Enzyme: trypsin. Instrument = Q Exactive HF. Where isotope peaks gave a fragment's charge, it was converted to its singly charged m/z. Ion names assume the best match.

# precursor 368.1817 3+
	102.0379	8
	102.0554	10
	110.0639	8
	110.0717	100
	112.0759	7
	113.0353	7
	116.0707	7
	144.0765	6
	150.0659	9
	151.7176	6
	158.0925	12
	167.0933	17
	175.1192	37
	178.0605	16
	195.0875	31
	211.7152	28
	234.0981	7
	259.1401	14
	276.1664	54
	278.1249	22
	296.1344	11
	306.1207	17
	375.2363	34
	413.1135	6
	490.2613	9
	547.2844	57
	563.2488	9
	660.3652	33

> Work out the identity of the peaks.
110.0717 is immonium H | 158.0925 is y1-NH3 | 167.0933 is internal GH-CO | 175.1192 is y1 | 195.0875 is internal GH | 259.1401 is y2-NH3 | 276.1664 is y2 | 278.1249 is internal TGH-H2O | 296.1344 is internal TGH | 375.2363 is y3 | 490.2613 is y4 | 547.2844 is y5 | 660.3652 is y6

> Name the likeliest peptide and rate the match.
#1 M[+15.9949]TGHLGDVTR: 0.99

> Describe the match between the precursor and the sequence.
The error is -0.4 ppm relative to the theoretical m/z of 368.1818.

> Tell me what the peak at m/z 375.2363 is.
m/z 375.2363 is identified as y3, representing the last 3 residues (VTR), charge 1+.